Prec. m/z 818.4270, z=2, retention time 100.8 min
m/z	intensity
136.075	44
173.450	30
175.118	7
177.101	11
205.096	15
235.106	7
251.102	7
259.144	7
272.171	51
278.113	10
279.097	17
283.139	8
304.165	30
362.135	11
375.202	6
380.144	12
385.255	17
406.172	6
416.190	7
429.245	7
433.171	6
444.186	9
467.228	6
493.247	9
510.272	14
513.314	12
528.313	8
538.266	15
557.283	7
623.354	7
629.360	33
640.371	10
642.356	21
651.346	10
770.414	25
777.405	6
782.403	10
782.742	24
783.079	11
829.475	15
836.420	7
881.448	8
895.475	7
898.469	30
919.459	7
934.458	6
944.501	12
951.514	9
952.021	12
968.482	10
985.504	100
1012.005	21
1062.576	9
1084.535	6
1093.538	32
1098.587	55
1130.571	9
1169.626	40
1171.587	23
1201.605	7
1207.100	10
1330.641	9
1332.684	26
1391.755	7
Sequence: GFVYALSQQEQLPR [0.99]
Chemical formula: C74H114N20O22
Monoisotopic mass: 1634.8417 Da
Cleavages seen: 12 of 13
From protein: Selenium metabolism protein YedF (yedF, C0D2A1)
Order not fixed by the main ion series: G1-F2
Assigned peaks:
m/z 985.504: y8
m/z 1098.587: y9
m/z 272.171: y2
m/z 136.075: immonium Y
m/z 1169.626: y10
m/z 304.165: b3
m/z 898.469: y7
m/z 1332.684: y11
m/z 770.414: y6
m/z 642.356: y5
m/z 385.255: y3
m/z 538.266: b5
m/z 205.096: b2
m/z 510.272: a5
m/z 513.314: y4
m/z 177.101: a2
m/z 968.482: y8-17
m/z 651.346: b6
m/z 881.448: y7-17
m/z 175.118: y1
m/z 235.106: int(YA)
m/z 623.354: a6
m/z 467.228: b4

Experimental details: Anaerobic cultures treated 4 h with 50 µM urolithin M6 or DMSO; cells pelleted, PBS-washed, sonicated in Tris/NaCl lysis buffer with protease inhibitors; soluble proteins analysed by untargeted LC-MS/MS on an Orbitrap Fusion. The sample: material: cell lysate; treatment: vehicle (DMSO); time: 4 h. Enzyme used for proteolysis: trypsin. Run on Orbitrap Fusion.